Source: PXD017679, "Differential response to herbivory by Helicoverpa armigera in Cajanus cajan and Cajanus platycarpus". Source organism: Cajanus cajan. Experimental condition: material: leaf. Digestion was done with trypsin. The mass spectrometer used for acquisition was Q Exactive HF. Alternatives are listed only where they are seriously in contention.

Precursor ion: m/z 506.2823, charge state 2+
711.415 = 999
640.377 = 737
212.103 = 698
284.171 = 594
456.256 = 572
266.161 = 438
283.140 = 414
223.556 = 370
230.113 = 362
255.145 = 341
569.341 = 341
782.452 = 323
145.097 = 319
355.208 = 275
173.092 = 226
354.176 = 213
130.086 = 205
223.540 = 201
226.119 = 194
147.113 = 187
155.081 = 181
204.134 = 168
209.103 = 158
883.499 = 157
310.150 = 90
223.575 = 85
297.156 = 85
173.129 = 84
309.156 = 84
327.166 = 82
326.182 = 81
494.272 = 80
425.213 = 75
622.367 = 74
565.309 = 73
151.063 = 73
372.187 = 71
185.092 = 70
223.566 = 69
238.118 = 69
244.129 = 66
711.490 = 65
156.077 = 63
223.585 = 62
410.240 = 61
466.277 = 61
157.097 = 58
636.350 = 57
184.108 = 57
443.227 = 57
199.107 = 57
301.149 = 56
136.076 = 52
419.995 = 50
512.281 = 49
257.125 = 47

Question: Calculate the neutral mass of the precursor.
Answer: Multiplying (m/z − 1.00728) by 2 gives a neutral mass of 1010.550 Da.

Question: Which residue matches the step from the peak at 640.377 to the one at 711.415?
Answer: A gap of 71.038 fits alanine (A), residue mass 71.037.

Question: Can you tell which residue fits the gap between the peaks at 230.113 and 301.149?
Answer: The gap is 71.036, which matches alanine (A), residue mass 71.037.

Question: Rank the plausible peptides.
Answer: GATAAAITAHK, probability 0.99

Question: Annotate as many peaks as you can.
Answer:
y7 711.415
y6 640.377
b3-H2O 212.103
y2 284.171
y4 456.256
y2-H2O 266.161
b4-H2O 283.140
b3 230.113
y5 569.341
y8 782.452
internal AT-CO 145.097
y3 355.208
internal AT 173.092
b5-H2O 354.176
y1-NH3 130.086
internal ATA-H2O 226.119
y1 147.113
internal AT-H2O 155.081
internal AH 209.103
y9 883.499
internal TAH 310.150
b6-H2O 425.213
y6-H2O 622.367
b5 372.187
internal ATA 244.129
b6 443.227
b4 301.149

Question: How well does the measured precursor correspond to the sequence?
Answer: The computed m/z is 506.2827; the error is therefore -0.8 ppm.

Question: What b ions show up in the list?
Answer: b3, b4, b5 and b6.

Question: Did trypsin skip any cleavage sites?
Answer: None were missed.